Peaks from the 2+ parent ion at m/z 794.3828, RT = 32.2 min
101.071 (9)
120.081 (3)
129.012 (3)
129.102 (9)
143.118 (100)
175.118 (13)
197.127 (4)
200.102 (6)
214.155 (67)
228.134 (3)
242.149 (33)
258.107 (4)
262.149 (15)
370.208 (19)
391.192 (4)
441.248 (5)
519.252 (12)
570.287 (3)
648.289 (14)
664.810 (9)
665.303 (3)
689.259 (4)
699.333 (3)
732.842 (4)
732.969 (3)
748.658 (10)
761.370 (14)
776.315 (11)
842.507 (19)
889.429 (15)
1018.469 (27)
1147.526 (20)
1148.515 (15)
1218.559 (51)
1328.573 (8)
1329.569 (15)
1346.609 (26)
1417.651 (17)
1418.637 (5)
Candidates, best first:
#1 (cam)-LAQAEEQLEQESR (confidence 85%)
Modifications: carbamidomethylation on the N-terminus; Theoretical neutral mass: 1586.7536 Da; Precursor error: -1.6 ppm; Share of listed intensity explained: 83%; Protein's organism: Mus musculus; Observed mass: 1586.751 Da; Residues the ladder does not order: none
Peak identities:
a1: 143.118
a2: 214.155
y10: 1218.559
b2: 242.149
y8: 1018.469
y11: 1346.609
y9: 1147.526
b3: 370.208
y12: 1417.651
y2: 262.149
y7: 889.429
y11-NH3: 1329.569
y5: 648.289
y6: 761.370
y1: 175.118
y4: 519.252
imm Q: 101.071
y11-H2O²⁺: 664.810
int(AQ): 200.102
b4: 441.248
int(EQ): 258.107
y3: 391.192
y11-NH3²⁺: 665.303
b5: 570.287
b6: 699.333

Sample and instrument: Origin (species): Mus musculus. Biotin-coupled circDmbt1 or control RNA probe bound to avidin magnetic beads, incubated with intestinal crypt protein extract; bound proteins eluted, silver stained and analysed by LC-MS/MS on a Q Exactive. The sample: material: intestinal crypt protein extract; treatment: control RNA probe pull-down; extract: biotin RNA probe pull-down eluate. Proteolysis: trypsin. Peptides were fragmented with HCD and the spectra were recorded on Q Exactive.